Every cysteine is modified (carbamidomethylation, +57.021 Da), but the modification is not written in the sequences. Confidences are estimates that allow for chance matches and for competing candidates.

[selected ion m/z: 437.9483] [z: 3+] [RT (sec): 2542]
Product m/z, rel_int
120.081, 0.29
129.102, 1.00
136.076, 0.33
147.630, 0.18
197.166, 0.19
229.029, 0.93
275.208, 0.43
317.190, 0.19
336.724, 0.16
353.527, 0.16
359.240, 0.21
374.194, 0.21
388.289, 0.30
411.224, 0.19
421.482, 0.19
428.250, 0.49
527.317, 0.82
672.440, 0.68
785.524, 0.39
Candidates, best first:
- KAEVVLGNIIKK (confidence 90%)
Modifications: none
Theoretical neutral mass: 1310.8286 Da
Precursor mass error: -4.2 ppm
Share of listed intensity explained: 61%
Backbone bonds with an ion: 5 of 11
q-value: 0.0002
Source protein: Voltage-gated potassium channel subunit beta-2 (KCNAB2, Q13303)
Observed mass: 1310.823 Da
Stretches of unproven order: K1-V4, G7-I9
Peak labels: {"y_1-H2O+": 129.102, "y_2+": 275.208, "y_6++": 336.724, "y_3+": 388.289, "b_4-NH3+": 411.224, "b_4+": 428.250, "b_5+": 527.317, "y_6+": 672.440, "y_7+": 785.524}

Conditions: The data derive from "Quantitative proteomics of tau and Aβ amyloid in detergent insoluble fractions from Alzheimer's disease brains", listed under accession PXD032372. Sampled organism(s): Homo sapiens. The sample: material: frontal cortex; clinical group: Alzheimer's disease. The sample was digested using Lys-N. Precursors were fragmented using HCD; instrument: Orbitrap Eclipse.